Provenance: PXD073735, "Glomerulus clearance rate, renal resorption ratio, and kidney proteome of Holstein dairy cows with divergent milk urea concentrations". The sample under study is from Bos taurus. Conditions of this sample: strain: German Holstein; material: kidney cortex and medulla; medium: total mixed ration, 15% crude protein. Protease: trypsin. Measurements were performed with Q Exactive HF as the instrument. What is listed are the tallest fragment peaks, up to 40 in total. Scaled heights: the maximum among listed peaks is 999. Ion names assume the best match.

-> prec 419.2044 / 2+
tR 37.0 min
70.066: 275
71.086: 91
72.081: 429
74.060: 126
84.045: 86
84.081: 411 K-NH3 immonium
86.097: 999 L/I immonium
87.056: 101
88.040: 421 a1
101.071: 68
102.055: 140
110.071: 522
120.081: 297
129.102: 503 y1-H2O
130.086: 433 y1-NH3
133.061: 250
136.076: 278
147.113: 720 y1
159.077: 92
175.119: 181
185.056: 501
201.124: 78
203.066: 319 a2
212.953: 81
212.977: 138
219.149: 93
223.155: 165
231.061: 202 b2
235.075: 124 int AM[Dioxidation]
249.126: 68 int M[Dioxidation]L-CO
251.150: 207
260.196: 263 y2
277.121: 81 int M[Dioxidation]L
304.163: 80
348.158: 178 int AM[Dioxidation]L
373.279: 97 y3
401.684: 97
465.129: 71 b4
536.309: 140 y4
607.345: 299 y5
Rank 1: DDAM[Dioxidation]LLK
How sure: 90%
Modified residues: dioxidation on M4
Theoretical neutral mass: 836.3950 Da
Explained intensity: 55%
Cleavages seen: 5 of 6
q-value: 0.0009
Neutral mass: 836.394 Da
Residues the ladder does not order: none